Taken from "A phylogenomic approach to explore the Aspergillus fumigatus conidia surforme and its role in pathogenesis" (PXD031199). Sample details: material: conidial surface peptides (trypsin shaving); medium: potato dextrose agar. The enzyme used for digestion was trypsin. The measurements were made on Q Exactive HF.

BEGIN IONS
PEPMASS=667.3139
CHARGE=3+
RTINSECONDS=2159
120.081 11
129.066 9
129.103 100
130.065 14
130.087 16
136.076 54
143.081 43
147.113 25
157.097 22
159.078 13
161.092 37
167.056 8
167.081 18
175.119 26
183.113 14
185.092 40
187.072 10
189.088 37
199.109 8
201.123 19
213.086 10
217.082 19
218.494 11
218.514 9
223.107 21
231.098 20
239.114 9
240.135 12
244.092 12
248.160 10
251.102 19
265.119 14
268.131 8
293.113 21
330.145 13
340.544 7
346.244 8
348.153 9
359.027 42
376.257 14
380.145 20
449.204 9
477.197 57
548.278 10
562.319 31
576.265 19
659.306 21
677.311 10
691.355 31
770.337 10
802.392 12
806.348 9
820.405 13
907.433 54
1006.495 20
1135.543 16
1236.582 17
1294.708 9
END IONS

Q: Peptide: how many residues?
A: Residue count: 18.

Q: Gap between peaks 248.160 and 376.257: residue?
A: That is a gap of 128.097, so it matches lysine (K) (residue mass 128.095).

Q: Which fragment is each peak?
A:
129.10 → y1-H2O
477.20 → int(PSYE)
907.43 → y8
136.08 → imm(Y)
189.09 → b2
161.09 → a2
691.36 → y6
562.32 → y5
147.11 → y1
380.15 → int(SYE)
1006.50 → y9
576.27 → int(PSYEV)
1236.58 → y11
130.09 → y1-NH3
1135.54 → y10
376.26 → y3
820.41 → y7
330.15 → int(PSY-H2O)
802.39 → y7-H2O
677.31 → int(PSYEVT)
248.16 → y2
449.20 → int(TPSY)
348.15 → int(PSY)
268.13 → b3-H2O

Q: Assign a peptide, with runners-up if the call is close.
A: {"STPSYEVTEVSEEGEKTK": 0.99}

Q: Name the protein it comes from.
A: Mannitol-1-phosphate 5-dehydrogenase (mpdA, Q4X1A4, Aspergillus fumigatus), residues 44 to 61; it is shared, with other genes numbering 4.

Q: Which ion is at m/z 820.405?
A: The peak at m/z 820.405 is assigned to y7, which represents the last 7 residues (EEGEKTK), charge 1+.

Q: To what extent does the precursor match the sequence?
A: The m/z should be 667.3163 in theory, so the error is -3.5 ppm.